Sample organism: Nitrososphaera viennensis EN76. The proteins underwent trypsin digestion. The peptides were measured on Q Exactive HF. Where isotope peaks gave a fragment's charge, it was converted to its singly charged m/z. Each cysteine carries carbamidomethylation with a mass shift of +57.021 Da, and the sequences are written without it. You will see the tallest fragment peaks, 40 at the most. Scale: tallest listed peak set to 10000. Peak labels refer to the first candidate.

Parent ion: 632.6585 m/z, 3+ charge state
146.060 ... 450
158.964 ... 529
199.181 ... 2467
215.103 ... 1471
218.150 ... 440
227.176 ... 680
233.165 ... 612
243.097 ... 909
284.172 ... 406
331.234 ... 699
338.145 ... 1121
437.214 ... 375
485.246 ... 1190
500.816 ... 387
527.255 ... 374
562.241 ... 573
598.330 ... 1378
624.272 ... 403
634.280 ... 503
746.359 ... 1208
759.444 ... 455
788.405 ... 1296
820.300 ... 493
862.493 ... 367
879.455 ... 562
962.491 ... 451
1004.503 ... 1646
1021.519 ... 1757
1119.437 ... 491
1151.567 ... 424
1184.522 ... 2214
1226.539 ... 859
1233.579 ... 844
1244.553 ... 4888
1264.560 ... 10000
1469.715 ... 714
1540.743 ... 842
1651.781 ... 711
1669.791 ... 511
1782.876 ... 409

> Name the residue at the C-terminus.
Lysine [K].

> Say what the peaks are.
y2 +HK: 284.17
y4 +NS: 485.25
y5 +I: 598.33
y6 +W[+3.9949]: 788.41
y10: 1233.58
y12 +HV: 1469.72
y13 +A: 1540.74
y14 +E: 1669.79
y15 +I: 1782.88
b2 +LI: 227.18
b8: 879.46
y14-H2O: 1651.78
b9-H2O: 962.49
a2: 199.18
EAH internal: 338.15
EAHV internal: 437.21

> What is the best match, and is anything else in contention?
LIEAHVSETQW[+3.9949]INSHK, 90%

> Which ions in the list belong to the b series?
b2 and b8.

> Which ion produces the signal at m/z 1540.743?
For m/z 1540.743, the assignment is y13: the last 13 residues (AHVSETQWINSHK), charge 1+.

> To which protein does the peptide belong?
ABC uptake transporter, substrate-binding protein (NVIE_028050, A0A060HUG7), residues 252 to 267.